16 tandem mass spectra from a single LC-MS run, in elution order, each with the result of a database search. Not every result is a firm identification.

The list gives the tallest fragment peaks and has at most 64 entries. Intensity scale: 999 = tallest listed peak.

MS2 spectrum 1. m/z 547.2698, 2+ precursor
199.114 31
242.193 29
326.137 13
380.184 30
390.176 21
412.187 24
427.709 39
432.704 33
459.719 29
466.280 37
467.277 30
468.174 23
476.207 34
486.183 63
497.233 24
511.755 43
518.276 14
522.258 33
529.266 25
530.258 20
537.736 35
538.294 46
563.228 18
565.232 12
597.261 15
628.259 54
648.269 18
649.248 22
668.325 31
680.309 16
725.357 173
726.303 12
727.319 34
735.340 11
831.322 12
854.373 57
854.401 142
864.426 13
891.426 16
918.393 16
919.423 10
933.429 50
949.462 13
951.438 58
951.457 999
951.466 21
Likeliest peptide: AAPEGSDYRK (confidence 99%)
PTMs: none; Molecular formula: C46H72N14O17; Calculated monoisotopic mass: 1092.5200 Da; Error: +4.6 ppm; Backbone bonds with an ion: 6 of 9; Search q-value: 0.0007; Protein: Mitochondrial NADH:ubiquinone oxidoreductase 18 kDa subunit (CHLRE_13g568800v5, Q6UKY3); Organism: Chlamydomonas reinhardtii
Peaks accounted for: {"427.709": "y7++", "466.280": "y3", "486.183": "PEGSD internal", "511.755": "y9++", "628.259": "b7", "649.248": "PEGSDY internal", "668.325": "y5", "725.357": "y6", "854.401": "y7", "933.429": "y8-H2O", "951.457": "y8"}

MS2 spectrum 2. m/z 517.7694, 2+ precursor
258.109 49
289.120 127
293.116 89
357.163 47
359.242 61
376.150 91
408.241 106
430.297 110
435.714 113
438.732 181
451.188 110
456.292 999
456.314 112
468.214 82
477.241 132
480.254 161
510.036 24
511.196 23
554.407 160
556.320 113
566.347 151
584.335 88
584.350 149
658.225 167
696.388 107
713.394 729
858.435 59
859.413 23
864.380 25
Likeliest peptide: GTYEQPALR (confidence 99%)
PTMs: none; Molecular formula: C45H71N13O15; Calculated monoisotopic mass: 1033.5193 Da; Error: +4.8 ppm; Backbone bonds with an ion: 5 of 8; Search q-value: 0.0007; Protein: Flagellar radial spoke protein 1 (RSP1, Q27YU0); Organism: Chlamydomonas reinhardtii
Peaks accounted for: {"258.109": "EQ internal", "359.242": "y3", "438.732": "y7++", "451.188": "b4", "456.292": "y4", "480.254": "y8-H2O++", "584.350": "y5", "713.394": "y6"}

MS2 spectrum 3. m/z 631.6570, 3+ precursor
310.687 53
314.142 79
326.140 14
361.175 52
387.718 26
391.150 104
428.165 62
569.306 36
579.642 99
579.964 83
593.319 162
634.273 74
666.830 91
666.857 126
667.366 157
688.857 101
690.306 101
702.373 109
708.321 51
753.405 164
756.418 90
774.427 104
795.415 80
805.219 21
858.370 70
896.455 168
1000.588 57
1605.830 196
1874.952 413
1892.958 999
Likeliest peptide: TGETTAFGEPKPGPYGRK (confidence 90%)
PTMs: none; Molecular formula: C84H129N23O27; Calculated monoisotopic mass: 1891.9428 Da; Error: +3.3 ppm; Backbone bonds with an ion: 6 of 17; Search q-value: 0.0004; Protein: WW domain-containing protein (CHLRE_09g408700v5, A0A2K3DFH5); Organism: Chlamydomonas reinhardtii
Peaks accounted for: {"387.718": "y7++", "593.319": "y11++", "666.857": "y12++", "690.306": "b7-H2O", "702.373": "y13++", "708.321": "b7", "774.427": "y7", "896.455": "y17++", "1605.830": "y15", "1892.958": "precursor"}

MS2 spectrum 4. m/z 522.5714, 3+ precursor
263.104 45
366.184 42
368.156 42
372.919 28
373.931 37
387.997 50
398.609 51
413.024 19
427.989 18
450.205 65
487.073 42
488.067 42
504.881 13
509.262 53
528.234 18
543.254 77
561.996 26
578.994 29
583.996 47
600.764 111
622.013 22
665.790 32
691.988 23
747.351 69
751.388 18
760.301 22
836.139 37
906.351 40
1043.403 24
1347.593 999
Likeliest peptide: AFFDDAARDDHSAK (confidence 60%)
Peaks accounted for: {"263.104": "FD internal", "366.184": "b3", "543.254": "y10++", "600.764": "y11++", "665.790": "y12-NH3++", "1347.593": "y12"}

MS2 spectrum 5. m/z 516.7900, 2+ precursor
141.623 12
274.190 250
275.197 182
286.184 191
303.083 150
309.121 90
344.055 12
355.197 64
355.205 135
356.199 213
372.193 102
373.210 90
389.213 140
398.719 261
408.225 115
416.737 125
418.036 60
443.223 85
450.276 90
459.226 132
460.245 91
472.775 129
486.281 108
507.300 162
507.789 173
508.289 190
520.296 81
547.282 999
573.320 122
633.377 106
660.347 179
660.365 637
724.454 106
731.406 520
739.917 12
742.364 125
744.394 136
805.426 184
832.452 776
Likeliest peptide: SLTAISADVR (confidence 99%)
PTMs: none; Molecular formula: C43H77N13O16; Calculated monoisotopic mass: 1031.5611 Da; Error: +4.2 ppm; Backbone bonds with an ion: 7 of 9; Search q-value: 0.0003; Protein: Acetyltransferase component of pyruvate dehydrogenase complex (CHLRE_09g386735v5, A0A2K3DCF4); Organism: Chlamydomonas reinhardtii
Peaks accounted for: {"274.190": "y2", "355.197": "b4-H2O", "372.193": "y3-NH3", "373.210": "b4", "389.213": "y3", "416.737": "y8++", "443.223": "y4-NH3", "460.245": "y4", "507.789": "precursor-H2O++", "508.289": "precursor-H2O++ 13C", "547.282": "y5", "573.320": "b6", "660.365": "y6", "731.406": "y7", "832.452": "y8"}

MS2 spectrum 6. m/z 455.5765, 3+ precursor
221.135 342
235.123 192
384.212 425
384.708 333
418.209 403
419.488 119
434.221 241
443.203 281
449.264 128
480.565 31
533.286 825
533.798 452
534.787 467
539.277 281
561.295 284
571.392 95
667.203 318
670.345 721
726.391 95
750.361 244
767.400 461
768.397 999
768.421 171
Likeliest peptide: EVAANLPHVMQR (confidence 90%)
PTMs: none; Molecular formula: C58H97N19O17S; Calculated monoisotopic mass: 1363.7031 Da; Error: +3.4 ppm; Backbone bonds with an ion: 4 of 11; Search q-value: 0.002; Protein: NADH:ubiquinone oxidoreductase 20,9 kD-like subunit (CHLRE_06g267200v5, Q6UP28); Organism: Chlamydomonas reinhardtii
Peaks accounted for: {"434.221": "y3", "533.286": "y4", "670.345": "y5", "750.361": "y6-NH3", "767.400": "y6"}

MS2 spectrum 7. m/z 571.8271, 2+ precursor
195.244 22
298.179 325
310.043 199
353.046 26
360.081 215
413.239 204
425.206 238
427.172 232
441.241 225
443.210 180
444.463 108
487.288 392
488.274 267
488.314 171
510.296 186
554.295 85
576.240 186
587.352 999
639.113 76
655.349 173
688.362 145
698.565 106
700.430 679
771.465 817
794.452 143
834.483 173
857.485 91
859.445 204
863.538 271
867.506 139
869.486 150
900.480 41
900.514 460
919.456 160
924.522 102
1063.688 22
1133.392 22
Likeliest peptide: ELEALVNQVK (confidence 99%)
PTMs: none; Molecular formula: C50H87N13O17; Calculated monoisotopic mass: 1141.6343 Da; Error: +4.7 ppm; Backbone bonds with an ion: 5 of 9; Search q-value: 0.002; Protein: Dihydroorotate dehydrogenase (quinone), mitochondrial (CHLRE_03g199423v5, A0A2K3DZJ5); Organism: Chlamydomonas reinhardtii
Peaks accounted for: {"413.239": "EALV internal", "425.206": "b4-H2O", "441.241": "VNQV internal", "443.210": "b4", "488.274": "y4", "587.352": "y5", "655.349": "b6", "700.430": "y6", "771.465": "y7", "900.514": "y8"}

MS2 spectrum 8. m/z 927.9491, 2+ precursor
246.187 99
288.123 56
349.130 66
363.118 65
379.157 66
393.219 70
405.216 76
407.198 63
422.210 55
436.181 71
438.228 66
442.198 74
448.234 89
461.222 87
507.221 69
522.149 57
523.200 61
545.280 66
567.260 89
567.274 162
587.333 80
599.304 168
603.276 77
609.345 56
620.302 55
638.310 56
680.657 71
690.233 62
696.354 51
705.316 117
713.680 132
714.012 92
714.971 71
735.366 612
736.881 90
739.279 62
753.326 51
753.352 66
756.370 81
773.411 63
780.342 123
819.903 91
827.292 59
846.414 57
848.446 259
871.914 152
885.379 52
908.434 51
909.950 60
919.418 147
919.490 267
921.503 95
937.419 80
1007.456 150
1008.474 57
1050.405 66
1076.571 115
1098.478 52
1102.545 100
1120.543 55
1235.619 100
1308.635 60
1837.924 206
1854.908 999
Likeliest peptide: IGSYQAC[Carbamidomethyl]GVALPASGEFK (confidence 90%)
PTMs: carbamidomethylation on C7; Molecular formula: C82H127N21O26S; Calculated monoisotopic mass: 1853.8982 Da; Error: -7.8 ppm; Backbone bonds with an ion: 7 of 17; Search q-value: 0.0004; Protein: Flagellar radial spoke protein 2 (RSP2, Q6UBQ3); Organism: Chlamydomonas reinhardtii
Peaks accounted for: {"379.157": "SYQ internal", "405.216": "y3-H2O", "436.181": "GSYQ internal", "567.274": "y5", "603.276": "b6-NH3", "620.302": "b6", "638.310": "y6", "735.366": "y7", "780.342": "b7", "848.446": "y8", "919.490": "y9", "1007.456": "b10", "1102.545": "b11-H2O", "1120.543": "b11", "1235.619": "y12", "1854.908": "precursor"}

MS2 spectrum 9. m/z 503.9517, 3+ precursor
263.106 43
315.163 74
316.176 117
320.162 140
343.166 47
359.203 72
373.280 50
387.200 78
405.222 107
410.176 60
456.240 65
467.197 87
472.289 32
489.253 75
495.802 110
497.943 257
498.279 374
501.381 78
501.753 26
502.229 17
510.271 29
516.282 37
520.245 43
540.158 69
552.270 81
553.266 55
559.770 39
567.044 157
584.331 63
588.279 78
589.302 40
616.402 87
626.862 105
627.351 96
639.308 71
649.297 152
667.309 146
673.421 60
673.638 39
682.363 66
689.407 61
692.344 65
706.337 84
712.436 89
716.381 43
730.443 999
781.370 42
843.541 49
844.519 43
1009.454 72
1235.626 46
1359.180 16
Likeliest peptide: EKFDFLGGDIIKK (confidence 99%)
PTMs: none; Molecular formula: C71H112N16O20; Calculated monoisotopic mass: 1508.8239 Da; Error: +6.2 ppm; Backbone bonds with an ion: 9 of 12; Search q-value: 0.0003; Protein: Aminomethyltransferase (CHLRE_03g193750v5, A0A2K3DYI9); Organism: Chlamydomonas reinhardtii
Peaks accounted for: {"387.200": "b3-H2O", "495.802": "y9++", "497.943": "precursor-H2O+++", "498.279": "precursor-NH3+++", "501.381": "y4", "502.229": "b4-H2O", "520.245": "b4", "553.266": "b10-NH3++", "616.402": "y5", "626.862": "y11++", "639.308": "a5", "649.297": "b5-H2O", "667.309": "b5", "673.421": "y6", "682.363": "b12++", "712.436": "y7-H2O", "730.443": "y7", "843.541": "y8", "1009.454": "b9", "1235.626": "b11"}

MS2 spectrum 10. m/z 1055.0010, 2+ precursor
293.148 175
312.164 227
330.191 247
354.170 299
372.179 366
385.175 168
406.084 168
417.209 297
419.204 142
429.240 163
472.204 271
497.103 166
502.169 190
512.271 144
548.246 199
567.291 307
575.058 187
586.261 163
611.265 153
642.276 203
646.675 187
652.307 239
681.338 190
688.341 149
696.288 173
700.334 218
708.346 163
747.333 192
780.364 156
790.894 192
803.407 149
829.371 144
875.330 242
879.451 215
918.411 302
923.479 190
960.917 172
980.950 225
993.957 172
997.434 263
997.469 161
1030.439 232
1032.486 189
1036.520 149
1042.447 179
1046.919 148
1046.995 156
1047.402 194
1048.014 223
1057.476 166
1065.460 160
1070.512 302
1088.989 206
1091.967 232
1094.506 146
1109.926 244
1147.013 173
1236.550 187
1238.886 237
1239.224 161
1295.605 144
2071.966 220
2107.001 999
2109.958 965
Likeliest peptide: ELEVEVENMGGQLNAYTGR (confidence 60%)
Peaks accounted for: {"354.170": "b3-H2O", "372.179": "b3", "567.291": "y5", "681.338": "y6", "1036.520": "y10"}

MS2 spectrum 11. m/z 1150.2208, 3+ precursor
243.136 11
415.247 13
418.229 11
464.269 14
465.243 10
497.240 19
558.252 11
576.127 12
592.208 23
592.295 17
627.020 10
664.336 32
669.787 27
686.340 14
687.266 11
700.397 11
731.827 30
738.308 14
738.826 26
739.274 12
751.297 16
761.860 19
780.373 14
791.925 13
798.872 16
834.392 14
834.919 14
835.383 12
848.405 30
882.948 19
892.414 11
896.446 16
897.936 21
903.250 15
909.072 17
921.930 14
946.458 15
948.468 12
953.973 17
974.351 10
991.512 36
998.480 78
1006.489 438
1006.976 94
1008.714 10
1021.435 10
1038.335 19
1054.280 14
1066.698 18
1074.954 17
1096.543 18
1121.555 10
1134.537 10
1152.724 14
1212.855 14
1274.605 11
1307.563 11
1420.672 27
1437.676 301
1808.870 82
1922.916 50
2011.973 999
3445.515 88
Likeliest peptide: SFGTPTLFGTSVEIYLPNSYMPKGEGESGINR (confidence 60%)
Peaks accounted for: {"686.340": "b7-H2O", "1006.489": "y18++", "1096.543": "b11", "1274.605": "y12", "1420.672": "y13-NH3", "1437.676": "y13", "2011.973": "b19"}

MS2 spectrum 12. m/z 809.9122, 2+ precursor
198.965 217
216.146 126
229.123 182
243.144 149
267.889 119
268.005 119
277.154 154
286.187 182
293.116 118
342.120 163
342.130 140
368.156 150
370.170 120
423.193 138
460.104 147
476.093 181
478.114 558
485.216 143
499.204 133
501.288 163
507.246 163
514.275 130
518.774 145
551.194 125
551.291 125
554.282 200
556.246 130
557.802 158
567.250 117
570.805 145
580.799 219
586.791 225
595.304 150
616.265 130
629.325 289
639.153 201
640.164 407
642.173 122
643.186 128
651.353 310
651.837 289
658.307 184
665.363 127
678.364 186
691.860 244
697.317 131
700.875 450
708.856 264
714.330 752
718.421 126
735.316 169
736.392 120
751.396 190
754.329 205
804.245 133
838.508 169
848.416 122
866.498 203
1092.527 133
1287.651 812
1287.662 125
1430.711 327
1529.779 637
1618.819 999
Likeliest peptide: VPEDLKAIYEELEA (confidence 90%)
PTMs: none; Molecular formula: C73H115N15O26; Calculated monoisotopic mass: 1617.8138 Da; Error: -2.4 ppm; Backbone bonds with an ion: 5 of 13; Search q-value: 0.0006
Peaks accounted for: {"342.130": "PED internal", "423.193": "b4-H2O", "554.282": "b5", "570.805": "b10-H2O++", "665.363": "b6-NH3", "691.860": "b12-H2O++", "700.875": "b12++", "735.316": "y6-H2O", "736.392": "b7-NH3", "838.508": "a8", "848.416": "y7-H2O", "866.498": "b8", "1287.651": "b11", "1529.779": "b13", "1618.819": "precursor"}

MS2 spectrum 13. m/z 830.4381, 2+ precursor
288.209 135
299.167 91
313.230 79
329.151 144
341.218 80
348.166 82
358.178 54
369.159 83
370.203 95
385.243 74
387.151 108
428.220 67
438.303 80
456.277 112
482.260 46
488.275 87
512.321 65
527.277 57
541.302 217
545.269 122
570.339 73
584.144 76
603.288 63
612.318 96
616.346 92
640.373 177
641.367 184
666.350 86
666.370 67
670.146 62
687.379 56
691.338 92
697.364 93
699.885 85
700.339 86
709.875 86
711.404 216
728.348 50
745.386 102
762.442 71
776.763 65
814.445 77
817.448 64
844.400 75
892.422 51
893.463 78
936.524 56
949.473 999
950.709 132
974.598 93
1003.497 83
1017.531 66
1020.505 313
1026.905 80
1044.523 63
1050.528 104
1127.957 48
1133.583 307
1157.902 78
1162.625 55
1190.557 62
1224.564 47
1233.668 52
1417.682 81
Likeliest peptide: AGAVEVLAGFEAAADLR (confidence 90%)
PTMs: none; Molecular formula: C73H118N20O24; Calculated monoisotopic mass: 1658.8628 Da; Error: -0.7 ppm; Backbone bonds with an ion: 7 of 16; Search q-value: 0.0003; Protein: TIR domain-containing protein (CHLRE_06g278186v5, A0A2K3DP27); Organism: Chlamydomonas reinhardtii
Peaks accounted for: {"299.167": "b4", "341.218": "VLAG internal", "428.220": "b5", "527.277": "b6", "616.346": "y6", "640.373": "b7", "711.404": "b8", "728.348": "y7-NH3", "745.386": "y7", "949.473": "y9", "1003.497": "y10-NH3", "1020.505": "y10", "1044.523": "b11", "1133.583": "y11"}

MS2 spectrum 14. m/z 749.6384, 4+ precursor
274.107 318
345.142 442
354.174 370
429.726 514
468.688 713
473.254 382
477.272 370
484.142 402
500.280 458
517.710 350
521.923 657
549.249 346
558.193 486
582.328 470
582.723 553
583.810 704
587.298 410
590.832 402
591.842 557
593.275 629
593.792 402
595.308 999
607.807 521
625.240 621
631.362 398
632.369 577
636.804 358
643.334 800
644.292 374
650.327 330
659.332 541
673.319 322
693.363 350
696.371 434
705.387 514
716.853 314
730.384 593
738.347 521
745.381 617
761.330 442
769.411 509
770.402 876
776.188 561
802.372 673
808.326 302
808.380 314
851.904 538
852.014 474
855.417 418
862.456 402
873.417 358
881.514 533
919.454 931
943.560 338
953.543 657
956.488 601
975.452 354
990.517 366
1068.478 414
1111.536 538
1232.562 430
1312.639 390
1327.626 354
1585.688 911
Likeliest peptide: LKVC[Carbamidomethyl]KENESDAAIEEVLDAHLEELIK (confidence 60%)
Peaks accounted for: {"582.328": "y10-NH3++", "590.832": "y10++", "593.275": "b10-H2O++", "631.362": "y5", "673.319": "b12++", "696.371": "y12-NH3++", "745.381": "precursor-NH3++++", "769.411": "y13++", "881.514": "y7", "956.488": "b17-NH3++", "1327.626": "b12-H2O"}

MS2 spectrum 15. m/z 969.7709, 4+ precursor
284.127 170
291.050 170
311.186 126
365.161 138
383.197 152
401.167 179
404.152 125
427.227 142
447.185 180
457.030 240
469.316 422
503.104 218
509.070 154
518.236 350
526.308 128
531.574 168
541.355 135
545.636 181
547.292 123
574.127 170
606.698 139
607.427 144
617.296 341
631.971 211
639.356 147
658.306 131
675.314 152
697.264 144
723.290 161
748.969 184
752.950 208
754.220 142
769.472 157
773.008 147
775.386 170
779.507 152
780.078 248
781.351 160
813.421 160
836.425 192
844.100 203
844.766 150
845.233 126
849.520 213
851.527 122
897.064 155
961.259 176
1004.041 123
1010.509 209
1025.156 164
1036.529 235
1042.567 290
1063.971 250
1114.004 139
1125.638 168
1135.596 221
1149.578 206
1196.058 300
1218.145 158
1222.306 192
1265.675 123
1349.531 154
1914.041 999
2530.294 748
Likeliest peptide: LVPLIAGNAPWDVPADYAVPVVDYTDAATILDAPPKK (confidence 60%)
Peaks accounted for: {"284.127": "PAD internal", "383.197": "DVPA internal", "469.316": "y4", "607.427": "b6", "617.296": "PADYAV internal", "844.100": "y24+++", "849.520": "b9", "1042.567": "y20++", "1265.675": "y24++", "1914.041": "y18", "2530.294": "y24"}

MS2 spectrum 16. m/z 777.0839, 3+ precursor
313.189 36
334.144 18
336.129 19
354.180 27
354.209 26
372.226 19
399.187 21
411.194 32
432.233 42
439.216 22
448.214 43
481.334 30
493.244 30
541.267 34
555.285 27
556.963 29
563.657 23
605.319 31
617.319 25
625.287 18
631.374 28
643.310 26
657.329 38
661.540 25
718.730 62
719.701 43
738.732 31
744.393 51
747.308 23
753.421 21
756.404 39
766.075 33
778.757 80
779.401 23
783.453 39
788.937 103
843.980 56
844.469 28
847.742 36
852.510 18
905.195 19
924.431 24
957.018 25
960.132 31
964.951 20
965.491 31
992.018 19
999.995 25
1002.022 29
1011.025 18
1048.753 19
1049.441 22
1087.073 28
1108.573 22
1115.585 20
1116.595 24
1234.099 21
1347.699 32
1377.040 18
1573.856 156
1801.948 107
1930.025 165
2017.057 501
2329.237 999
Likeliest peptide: VGGVSQDLPIGLLRDVYDWAR (confidence 90%)
PTMs: none; Molecular formula: C105H165N29O31; Calculated monoisotopic mass: 2328.2226 Da; Error: +3.1 ppm; Backbone bonds with an ion: 9 of 20; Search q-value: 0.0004; Protein: NADH dehydrogenase subunit 7 (CHLRE_09g405850v5, Q6V9A8); Organism: Chlamydomonas reinhardtii
Peaks accounted for: {"313.189": "b4", "432.233": "y3", "625.287": "b7-H2O", "643.310": "b7", "843.980": "y14++", "924.431": "y7", "957.018": "y16-NH3++", "1087.073": "y19++", "1115.585": "y20++", "1573.856": "y13", "1801.948": "y15", "1930.025": "y16", "2017.057": "y17", "2329.237": "precursor"}

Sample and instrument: Taxon: Chlamydomonas reinhardtii. The study asks how mitochondrial complex I, including the ferredoxin bridge and carbonic anhydrase domain, is assembled in Chlamydomonas reinhardtii, focusing on the assembly factor NDUFAF3. Mitochondria from a strain with C-terminally 3xFLAG-tagged NDUFAF3 were used for anti-FLAG immunoprecipitations, compared with wild-type mitochondria. Protein G immunoprecipitations with or without TYKY antibodies were also run, and interacting proteins were identified by mass spectrometry. The sample: material: purified mitochondria; extract: immunoprecipitation eluate. Protease used: trypsin. The measurements were made on Q Exactive.